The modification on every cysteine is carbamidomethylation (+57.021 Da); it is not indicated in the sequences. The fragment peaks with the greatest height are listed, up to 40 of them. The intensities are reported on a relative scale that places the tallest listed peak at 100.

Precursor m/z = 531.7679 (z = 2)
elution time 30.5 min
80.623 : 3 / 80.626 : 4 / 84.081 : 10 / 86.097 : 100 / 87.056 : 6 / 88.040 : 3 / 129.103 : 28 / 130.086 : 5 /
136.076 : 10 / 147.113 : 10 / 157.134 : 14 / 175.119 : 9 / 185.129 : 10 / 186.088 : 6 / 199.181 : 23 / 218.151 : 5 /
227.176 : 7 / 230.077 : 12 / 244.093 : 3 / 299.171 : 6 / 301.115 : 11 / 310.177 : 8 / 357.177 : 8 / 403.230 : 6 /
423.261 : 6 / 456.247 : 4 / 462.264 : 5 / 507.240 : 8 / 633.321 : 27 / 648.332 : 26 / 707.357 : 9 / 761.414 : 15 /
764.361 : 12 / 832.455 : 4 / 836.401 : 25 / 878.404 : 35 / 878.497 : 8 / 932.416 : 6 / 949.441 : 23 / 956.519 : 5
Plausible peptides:
#1 IANMTEVER 0.99
Modified residues: none | Calculated mass: 1061.5175 Da | Precursor error: +3.5 ppm | Matched intensity: 49% | Bond coverage: 6 of 8 | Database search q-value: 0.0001 | Neutral mass: 1061.521 Da
Fragment annotation: imm. L/I = 86.097, imm. N = 87.056, a2 = 157.134, y1 = 175.119, b2 = 185.129, int AN = 186.088, b3 = 299.171, y3 = 403.230, y5 = 633.321, y6 = 764.361, y7 = 878.404, y8-NH3 = 932.416, y8 = 949.441
Likely co-fragmented peptide: NDAIGESISR/2 at m/z 531.27, with b2 = 230.077, b3 = 301.115, y4 = 462.264, y6 = 648.332, y7 = 761.414, y8 = 832.455

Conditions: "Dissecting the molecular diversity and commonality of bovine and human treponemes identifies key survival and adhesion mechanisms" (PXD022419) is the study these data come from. Conditions of this sample: organism: Treponema phagedenis; material: cell pellet. The enzyme used for digestion was trypsin. What were the spectra measured on? Q Exactive.